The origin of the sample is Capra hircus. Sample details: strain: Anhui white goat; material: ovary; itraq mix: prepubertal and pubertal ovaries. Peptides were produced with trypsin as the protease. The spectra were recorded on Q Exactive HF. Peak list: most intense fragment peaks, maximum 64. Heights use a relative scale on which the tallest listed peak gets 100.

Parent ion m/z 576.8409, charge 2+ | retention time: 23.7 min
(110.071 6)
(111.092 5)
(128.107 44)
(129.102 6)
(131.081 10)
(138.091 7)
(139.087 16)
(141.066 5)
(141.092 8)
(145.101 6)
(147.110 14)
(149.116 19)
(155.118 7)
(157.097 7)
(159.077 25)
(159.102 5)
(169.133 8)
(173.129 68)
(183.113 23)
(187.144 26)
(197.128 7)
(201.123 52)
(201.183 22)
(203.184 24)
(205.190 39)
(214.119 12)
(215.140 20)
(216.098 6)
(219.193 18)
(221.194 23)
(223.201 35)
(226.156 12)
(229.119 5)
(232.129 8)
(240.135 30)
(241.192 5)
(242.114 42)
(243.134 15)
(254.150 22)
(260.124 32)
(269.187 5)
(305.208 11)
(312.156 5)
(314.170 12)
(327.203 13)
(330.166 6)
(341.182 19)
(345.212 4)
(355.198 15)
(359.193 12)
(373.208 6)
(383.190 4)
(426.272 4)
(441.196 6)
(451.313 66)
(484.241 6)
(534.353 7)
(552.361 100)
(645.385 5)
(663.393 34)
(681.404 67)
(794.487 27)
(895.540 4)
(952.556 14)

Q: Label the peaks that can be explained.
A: 451.313 y1 +K(itraq8), 552.361 y2 +T, 681.404 y3 +E, 794.487 y4 +L, 895.540 y5 +T, 952.556 y6 +G, 201.123 b2 +VT, 359.193 b4 +GT, 534.353 y2-H2O, 663.393 y3-H2O, 183.113 b2-H2O, 240.135 b3-H2O, 341.182 b4-H2O, 173.129 a2, 131.081 internal TG-CO, 141.066 internal TG-H2O, 159.077 internal TG, 187.144 internal TL-CO, 197.128 internal TL-H2O, 215.140 internal TL, 242.114 internal TGT-H2O, 243.134 internal LE, 260.124 internal TGT, 373.208 internal TGTL

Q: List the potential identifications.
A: VTGTLETK(itraq8) (secure)

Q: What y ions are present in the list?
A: y1, y2, y3, y4, y5 and y6.